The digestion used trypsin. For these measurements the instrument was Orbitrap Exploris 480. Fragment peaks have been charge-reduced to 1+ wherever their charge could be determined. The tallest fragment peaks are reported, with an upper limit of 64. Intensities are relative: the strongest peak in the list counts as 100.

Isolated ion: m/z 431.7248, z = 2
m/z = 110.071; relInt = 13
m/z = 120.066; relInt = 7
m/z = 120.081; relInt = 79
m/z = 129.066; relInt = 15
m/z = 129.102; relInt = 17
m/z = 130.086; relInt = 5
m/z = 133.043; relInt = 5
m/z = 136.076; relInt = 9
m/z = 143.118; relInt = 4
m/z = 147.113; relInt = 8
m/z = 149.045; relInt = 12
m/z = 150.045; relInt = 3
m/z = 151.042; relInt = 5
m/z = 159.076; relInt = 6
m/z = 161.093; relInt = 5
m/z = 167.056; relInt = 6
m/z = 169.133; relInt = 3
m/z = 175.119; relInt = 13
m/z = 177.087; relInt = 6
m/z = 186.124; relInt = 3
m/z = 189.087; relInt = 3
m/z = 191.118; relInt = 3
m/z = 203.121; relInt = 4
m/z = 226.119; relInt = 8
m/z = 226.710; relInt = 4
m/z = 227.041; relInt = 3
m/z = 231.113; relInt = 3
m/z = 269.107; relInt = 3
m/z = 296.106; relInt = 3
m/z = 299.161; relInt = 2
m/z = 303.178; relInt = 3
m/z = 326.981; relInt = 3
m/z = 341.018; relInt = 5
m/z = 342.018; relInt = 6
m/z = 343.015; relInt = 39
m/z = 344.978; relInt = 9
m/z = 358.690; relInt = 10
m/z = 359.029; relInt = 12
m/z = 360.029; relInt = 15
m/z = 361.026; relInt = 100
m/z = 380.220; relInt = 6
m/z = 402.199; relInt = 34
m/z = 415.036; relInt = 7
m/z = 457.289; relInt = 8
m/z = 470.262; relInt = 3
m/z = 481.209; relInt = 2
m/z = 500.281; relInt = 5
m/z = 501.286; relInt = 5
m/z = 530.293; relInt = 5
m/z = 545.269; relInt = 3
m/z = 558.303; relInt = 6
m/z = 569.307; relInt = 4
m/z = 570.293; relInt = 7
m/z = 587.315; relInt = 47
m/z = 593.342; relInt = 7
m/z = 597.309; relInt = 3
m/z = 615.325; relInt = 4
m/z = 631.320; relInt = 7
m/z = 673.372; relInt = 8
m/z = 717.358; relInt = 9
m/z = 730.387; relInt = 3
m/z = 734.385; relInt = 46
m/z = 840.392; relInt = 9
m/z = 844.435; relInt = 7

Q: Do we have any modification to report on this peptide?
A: No, there is none to report.

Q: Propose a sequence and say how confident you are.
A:
1. GAFGKPQGT (confidence 99%)

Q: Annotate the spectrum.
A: 120.066 (y1); 120.081 (imm. F); 129.066 (b2); 159.076 (y2-H2O); 177.087 (y2); 358.690 (y7-H2O++); 402.199 (y4); 530.293 (y5); 558.303 (b6); 569.307 (y6-H2O); 570.293 (y6-NH3); 587.315 (y6); 717.358 (y7-NH3); 734.385 (y7)

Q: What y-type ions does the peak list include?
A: y1, y2, y4, y5, y6 and y7.

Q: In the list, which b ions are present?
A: b2 and b6.